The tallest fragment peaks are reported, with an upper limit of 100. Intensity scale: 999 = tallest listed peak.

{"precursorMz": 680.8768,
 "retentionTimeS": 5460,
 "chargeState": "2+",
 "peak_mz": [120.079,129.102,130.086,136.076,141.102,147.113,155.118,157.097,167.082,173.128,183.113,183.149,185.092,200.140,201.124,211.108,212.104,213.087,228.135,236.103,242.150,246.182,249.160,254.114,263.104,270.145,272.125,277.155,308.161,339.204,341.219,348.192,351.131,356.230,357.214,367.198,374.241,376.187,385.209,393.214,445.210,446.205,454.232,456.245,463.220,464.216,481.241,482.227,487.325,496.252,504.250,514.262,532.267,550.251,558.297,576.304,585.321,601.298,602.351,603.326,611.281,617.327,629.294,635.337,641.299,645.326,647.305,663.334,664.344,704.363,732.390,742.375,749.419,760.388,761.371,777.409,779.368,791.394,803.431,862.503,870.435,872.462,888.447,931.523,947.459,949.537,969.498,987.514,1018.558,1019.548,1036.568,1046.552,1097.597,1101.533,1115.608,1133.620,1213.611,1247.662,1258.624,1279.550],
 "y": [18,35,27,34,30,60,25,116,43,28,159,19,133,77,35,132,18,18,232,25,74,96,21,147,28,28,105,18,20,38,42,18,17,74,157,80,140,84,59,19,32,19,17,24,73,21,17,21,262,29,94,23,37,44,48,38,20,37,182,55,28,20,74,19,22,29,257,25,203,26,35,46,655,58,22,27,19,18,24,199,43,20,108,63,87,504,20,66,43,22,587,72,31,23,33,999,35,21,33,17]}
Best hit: INPSSIFDIQVK
Reliability: almost certain, 99%
Modifications: none; Mass error: -0.6 ppm; Backbone bonds with an ion: 11 of 11; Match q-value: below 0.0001; From protein: Alpha-1,4 glucan phosphorylase (g.41785, A0A1B6EN98); Order not fixed by the main ion series: none
Fragment matches: 120.08 Imm-F | 129.10 y1-H2O | 130.09 y1-NH3 | 147.11 y1 | 157.10 int(PS-CO) | 167.08 int(PS-H2O) | 173.13 int(SI-CO) | 183.11 int(SI-H2O) | 185.09 int(PS) | 200.14 a2 | 201.12 int(SI) | 211.11 b2-NH3 | 212.10 int(NP) | 228.14 b2 | 242.15 int(IQ) | 246.18 y2 | 254.11 int(PSS-H2O) | 263.10 int(FD) | 272.13 int(PSS) | 308.16 b3-NH3 | 341.22 int(IQV) | 348.19 int(SIF) | 356.23 y3-H2O | 357.21 y3-NH3 | 374.24 y3 | 376.19 int(IFD) | 385.21 int(PSSI) | 456.25 int(DIQV) | 463.22 int(SIFD) | 481.24 b5-H2O | 482.23 b5-NH3 | 487.33 y4 | 585.32 y5-NH3 | 602.35 y5 | 647.31 int(PSSIFD) | 732.39 y6-NH3 | 742.38 b7-NH3 | 749.42 y6 | 862.50 y7 | 931.52 y8-H2O | 949.54 y8 | 969.50 b9-H2O | 987.51 b9 | 1018.56 y9-H2O | 1019.55 y9-NH3 | 1036.57 y9 | 1115.61 y10-H2O | 1133.62 y10 | 1247.66 y11

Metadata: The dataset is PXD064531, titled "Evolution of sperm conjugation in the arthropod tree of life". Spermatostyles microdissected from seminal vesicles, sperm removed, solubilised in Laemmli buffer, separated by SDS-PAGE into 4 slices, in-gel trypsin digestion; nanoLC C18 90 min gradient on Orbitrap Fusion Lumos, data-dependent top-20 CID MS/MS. Conditions of this sample: organism: Cuerna striata; material: spermatostyles (pooled from several males); extract: SDS-PAGE gel slice, in-gel tryptic digest; fraction: gel slice 2. Proteins were proteolysed with trypsin. Which instrument? Orbitrap Fusion Lumos.